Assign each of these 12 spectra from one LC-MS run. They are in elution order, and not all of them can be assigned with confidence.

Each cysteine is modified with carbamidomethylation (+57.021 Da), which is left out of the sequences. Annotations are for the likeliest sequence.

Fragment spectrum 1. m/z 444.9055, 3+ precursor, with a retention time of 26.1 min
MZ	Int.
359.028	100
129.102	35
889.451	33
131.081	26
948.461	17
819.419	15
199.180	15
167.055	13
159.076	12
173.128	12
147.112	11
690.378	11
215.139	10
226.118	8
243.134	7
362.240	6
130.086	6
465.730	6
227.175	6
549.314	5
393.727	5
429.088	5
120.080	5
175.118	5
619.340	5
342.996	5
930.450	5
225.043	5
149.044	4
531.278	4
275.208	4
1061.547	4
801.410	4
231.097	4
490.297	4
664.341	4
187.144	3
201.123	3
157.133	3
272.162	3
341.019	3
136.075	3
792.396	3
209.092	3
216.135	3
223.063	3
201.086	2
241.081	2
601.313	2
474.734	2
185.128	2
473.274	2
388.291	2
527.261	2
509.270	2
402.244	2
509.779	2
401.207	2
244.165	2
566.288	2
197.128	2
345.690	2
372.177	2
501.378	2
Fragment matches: none made
ID: unknown
Observed mass: 1331.695 Da

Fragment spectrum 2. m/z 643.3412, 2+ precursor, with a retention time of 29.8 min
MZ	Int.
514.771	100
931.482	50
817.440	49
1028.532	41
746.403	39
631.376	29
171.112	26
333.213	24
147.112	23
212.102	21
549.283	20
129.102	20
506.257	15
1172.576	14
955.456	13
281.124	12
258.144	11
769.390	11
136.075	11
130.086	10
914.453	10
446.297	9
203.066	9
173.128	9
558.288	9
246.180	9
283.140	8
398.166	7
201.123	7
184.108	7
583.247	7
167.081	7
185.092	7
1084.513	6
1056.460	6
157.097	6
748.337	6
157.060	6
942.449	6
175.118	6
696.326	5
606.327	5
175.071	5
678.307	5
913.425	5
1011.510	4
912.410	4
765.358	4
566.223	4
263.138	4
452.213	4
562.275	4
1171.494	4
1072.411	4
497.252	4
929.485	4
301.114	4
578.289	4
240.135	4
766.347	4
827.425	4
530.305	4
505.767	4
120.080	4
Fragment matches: none made
ID: no reliable match
Observed mass: 1284.668 Da

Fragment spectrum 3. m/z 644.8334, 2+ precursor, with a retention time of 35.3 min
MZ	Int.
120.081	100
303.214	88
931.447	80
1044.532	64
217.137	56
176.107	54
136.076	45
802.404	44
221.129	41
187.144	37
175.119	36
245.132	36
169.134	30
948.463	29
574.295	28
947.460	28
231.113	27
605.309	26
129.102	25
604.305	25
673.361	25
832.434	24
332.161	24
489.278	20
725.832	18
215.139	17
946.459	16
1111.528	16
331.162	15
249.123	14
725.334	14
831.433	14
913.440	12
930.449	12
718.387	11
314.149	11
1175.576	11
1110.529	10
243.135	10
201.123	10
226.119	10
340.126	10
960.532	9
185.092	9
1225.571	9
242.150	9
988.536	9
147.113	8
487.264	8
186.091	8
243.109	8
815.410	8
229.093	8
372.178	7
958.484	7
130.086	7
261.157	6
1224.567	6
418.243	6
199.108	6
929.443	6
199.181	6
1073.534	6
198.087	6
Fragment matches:
331.162 y(3) +AQP[Oxidation]
574.295 y(5) +SR
673.361 y(6) +V
931.447 y(8) +EE
1044.532 y(9) +I
1175.576 y(10) +M
245.132 b(2) +IM
487.264 b(4) +IE
802.404 b(7) +EVS
913.440 y(8)-H2O
217.137 a(2)
372.178 int(IEE)
ID: IMIEEVSRAQP[Oxidation] (prob. 55%)
Observed mass: 1287.652 Da

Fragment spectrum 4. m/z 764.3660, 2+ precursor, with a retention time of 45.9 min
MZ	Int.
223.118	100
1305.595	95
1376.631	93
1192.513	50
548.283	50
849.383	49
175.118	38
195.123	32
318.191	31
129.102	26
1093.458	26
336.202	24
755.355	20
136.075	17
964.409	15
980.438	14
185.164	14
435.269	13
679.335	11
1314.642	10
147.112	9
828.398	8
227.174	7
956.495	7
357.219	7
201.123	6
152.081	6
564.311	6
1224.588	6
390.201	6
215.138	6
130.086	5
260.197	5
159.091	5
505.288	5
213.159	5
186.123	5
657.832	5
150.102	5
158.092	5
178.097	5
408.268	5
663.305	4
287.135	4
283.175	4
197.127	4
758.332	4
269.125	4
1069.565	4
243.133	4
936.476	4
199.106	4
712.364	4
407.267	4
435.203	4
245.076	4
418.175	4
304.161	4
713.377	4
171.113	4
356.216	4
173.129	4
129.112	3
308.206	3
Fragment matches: none made
ID: not identified
Observed mass: 1526.717 Da

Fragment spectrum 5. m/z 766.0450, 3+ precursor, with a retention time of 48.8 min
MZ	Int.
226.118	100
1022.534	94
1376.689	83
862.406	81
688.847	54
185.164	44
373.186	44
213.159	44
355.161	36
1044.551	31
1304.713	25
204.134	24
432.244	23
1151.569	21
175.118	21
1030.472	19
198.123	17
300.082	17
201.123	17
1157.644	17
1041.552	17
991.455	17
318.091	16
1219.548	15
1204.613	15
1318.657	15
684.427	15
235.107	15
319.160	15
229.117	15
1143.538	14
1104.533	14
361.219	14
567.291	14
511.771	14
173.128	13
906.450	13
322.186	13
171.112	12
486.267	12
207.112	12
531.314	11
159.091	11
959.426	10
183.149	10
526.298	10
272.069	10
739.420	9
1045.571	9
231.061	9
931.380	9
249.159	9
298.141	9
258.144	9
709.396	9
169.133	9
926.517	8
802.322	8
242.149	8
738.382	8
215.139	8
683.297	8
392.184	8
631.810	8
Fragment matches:
175.118 y(1) +R
361.219 y(3) +SV
739.420 y(6) +HQI
1022.534 y(9) +PGE
511.771 y(9)²⁺
1151.569 y(10) +E
1376.689 y(12) +PQ
688.847 y(12)²⁺
738.382 y(13)²⁺ +V
231.061 b(2) +DN[Deamidated]
318.091 b(3) +S
567.291 y(10)-H2O²⁺
631.810 y(11)-NH3²⁺
300.082 b(3)-H2O
258.144 int(SLG)
355.161 int(PQE)
ID: DN[Deamidated]SLGVSFVPQEPGEHQISVR (prob. 90%)
Observed mass: 2295.113 Da

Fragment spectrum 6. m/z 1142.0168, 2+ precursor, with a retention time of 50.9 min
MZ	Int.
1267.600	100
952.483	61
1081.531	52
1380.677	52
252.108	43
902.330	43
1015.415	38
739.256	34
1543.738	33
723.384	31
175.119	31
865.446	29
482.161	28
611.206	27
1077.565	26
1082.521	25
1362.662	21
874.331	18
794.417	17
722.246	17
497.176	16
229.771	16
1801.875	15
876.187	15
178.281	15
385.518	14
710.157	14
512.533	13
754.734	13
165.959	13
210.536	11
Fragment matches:
175.119 y(1) +R
723.384 y(7)
794.417 y(8) +A
865.446 y(9) +A
952.483 y(10) +S
1081.531 y(11) +Q[Deamidated]
1267.600 y(12) +W
1380.677 y(13) +L
1543.738 y(14) +Y
252.108 b(2) +HN
482.161 b(4) +DD
611.206 b(5) +E
739.256 b(6) +Q
902.330 b(7) +Y
1015.415 b(8) +L
1362.662 y(13)-H2O
722.246 b(6)-NH3
874.331 a(7)
ID: HNDDEQYLWQ[Deamidated]SAAGGSFTVR isolated at M+1 (prob. 90%)
Observed mass: 2282.019 Da (M+1 peak)

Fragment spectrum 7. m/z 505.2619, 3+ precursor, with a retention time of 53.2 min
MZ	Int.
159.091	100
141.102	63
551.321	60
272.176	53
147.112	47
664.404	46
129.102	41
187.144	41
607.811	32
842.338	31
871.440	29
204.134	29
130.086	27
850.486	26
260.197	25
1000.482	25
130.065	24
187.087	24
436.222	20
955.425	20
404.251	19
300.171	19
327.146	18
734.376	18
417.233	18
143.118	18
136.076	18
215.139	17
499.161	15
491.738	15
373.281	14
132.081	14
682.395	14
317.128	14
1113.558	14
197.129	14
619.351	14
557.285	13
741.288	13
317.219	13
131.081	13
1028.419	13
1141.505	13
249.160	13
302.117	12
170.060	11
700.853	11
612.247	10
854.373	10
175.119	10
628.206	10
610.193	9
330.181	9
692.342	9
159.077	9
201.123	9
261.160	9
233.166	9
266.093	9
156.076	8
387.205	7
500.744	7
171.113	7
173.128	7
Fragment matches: none made
ID: no confident match
Observed mass: 1512.764 Da

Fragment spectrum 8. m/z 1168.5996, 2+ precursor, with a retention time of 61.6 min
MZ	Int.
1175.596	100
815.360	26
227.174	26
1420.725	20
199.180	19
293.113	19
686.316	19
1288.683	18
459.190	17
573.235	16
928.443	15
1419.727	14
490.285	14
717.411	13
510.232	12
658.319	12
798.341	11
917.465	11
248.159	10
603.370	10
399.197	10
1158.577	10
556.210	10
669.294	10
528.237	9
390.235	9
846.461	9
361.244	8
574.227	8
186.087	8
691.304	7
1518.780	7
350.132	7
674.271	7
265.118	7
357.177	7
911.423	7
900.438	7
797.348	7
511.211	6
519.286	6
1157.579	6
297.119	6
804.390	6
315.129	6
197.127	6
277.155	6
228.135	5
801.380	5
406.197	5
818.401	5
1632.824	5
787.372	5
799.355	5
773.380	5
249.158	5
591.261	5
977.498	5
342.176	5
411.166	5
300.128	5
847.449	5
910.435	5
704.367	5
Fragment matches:
248.159 y(2) +TK
490.285 y(4) +E[Methyl]V
603.370 y(5) +L
717.411 y(6) +N
1518.780 y(13)
1632.824 y(14) +N
227.174 b(2) +IL
390.235 b(3) +Y
519.286 b(4) +E
704.367 b(6) +GQ
818.401 b(7) +N
1175.596 b(10) +IMI
801.380 b(7)-NH3
1158.577 b(10)-NH3
199.180 a(2)
297.119 int(EGQ-H2O)
300.128 int(GQN)
315.129 int(EGQ)
350.132 int(YEG)
406.197 int(LYE)
ID: ILYEGQNIMIPTMDNLE[Methyl]VTK (prob. 55%)
Observed mass: 2335.185 Da

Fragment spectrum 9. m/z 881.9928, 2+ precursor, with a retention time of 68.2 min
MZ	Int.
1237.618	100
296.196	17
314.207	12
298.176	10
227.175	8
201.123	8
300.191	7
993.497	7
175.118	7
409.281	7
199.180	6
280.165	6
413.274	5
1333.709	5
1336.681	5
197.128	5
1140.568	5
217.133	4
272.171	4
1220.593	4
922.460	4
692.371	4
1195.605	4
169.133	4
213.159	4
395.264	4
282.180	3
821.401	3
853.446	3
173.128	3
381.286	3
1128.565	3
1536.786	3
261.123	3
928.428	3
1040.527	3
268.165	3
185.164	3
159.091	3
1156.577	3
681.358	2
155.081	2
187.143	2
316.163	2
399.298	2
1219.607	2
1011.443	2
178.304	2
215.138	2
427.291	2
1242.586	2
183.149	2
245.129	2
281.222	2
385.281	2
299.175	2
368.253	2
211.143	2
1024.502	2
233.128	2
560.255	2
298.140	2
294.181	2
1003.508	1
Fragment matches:
175.118 y(1) +R
692.371 y(5)
922.460 y(7) +TE
993.497 y(8) +A
1140.568 y(9) +F
1237.618 y(10) +P
1336.681 y(11) +V
1219.607 y(10)-H2O
1220.593 y(10)-NH3
169.133 int(VP-CO)
185.164 int(LV-CO)
197.128 int(VP)
213.159 int(LV)
217.133 int(PF-CO)
245.129 int(PF)
316.163 int(PFA)
ID: LQALVPFATEFQLER isolated at M+1 (prob. 85%)
Observed mass: 1761.971 Da (M+1 peak)

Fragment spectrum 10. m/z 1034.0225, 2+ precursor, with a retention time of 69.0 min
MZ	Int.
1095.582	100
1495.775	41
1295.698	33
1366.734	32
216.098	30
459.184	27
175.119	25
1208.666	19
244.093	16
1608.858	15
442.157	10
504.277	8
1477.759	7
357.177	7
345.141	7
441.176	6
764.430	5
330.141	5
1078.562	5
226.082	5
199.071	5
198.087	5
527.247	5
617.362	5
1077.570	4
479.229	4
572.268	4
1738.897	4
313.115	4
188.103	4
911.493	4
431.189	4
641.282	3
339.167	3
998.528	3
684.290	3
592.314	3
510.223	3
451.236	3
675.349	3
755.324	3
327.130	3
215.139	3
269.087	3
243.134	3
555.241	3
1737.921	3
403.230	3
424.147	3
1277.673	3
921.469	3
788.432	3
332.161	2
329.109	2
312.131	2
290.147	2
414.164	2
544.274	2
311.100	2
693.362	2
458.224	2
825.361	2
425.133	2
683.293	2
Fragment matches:
175.119 y(1) +R
290.147 y(2) +D
403.230 y(3) +L
504.277 y(4) +T
216.098 b(2) +NT
330.141 b(3) +N
459.184 b(4) +E
572.268 b(5) +I
198.087 b(2)-H2O
199.071 b(2)-NH3
312.131 b(3)-H2O
313.115 b(3)-NH3
441.176 b(4)-H2O
442.157 b(4)-NH3
555.241 b(5)-NH3
683.293 b(6)-H2O
684.290 b(6)-NH3
755.324 b(7)-NH3
188.103 a(2)
431.189 a(4)
544.274 a(5)
327.130 int(TNE-H2O)
332.161 int(PSF)
339.167 int(NEI-H2O)
345.141 int(TNE)
357.177 int(NEI)
458.224 int(TNEI)
479.229 int(PSFF)
ID: NTNEIEAALPSFFQTLDR isolated at M+1 (prob. 90%)
Observed mass: 2066.030 Da (M+1 peak)

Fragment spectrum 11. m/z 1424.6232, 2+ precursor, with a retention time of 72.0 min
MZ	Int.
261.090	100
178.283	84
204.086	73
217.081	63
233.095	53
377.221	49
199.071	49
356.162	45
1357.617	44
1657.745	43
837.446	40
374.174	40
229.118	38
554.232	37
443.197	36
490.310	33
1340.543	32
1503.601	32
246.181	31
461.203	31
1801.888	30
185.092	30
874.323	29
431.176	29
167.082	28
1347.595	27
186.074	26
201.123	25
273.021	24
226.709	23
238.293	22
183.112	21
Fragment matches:
246.181 y(2) +VK
377.221 y(3) +M
490.310 y(4) +L
837.446 y(7) +FAE
1357.617 y(11)
261.090 b(2) +EM
374.174 b(3) +L
461.203 b(4) +S
356.162 b(3)-H2O
443.197 b(4)-H2O
233.095 a(2)
431.176 int(SEVD)
ID: EMLSEVDEDGSGEIDFEEFAELMVK (prob. 90%)
Observed mass: 2847.232 Da

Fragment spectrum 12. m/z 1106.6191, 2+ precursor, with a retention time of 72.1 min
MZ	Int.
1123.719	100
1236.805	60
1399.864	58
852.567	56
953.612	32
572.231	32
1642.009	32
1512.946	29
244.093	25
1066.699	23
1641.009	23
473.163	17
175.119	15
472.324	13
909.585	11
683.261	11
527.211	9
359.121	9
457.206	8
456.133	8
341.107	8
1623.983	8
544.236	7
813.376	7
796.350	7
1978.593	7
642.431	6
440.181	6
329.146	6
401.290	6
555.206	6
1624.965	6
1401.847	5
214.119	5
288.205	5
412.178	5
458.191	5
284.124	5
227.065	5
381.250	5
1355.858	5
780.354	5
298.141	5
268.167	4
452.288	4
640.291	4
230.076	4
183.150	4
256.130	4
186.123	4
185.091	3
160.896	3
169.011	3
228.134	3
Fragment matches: none made
ID: not identified
Observed mass: 2211.224 Da

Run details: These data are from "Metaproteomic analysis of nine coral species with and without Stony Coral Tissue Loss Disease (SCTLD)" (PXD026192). Coral skeleton with tissue was lysed in 5% SDS by brushing and tip sonication, then reduced (DTT), alkylated (CAA) and trypsin-digested on micro S-traps; label-free bottom-up LC-MS/MS on an Orbitrap Fusion Lumos. Conditions of this sample: organism: Dichocoenia stokesii; material: coral nubbin (tissue with skeleton). Digestion enzyme: trypsin. Data were collected on Orbitrap Fusion Lumos.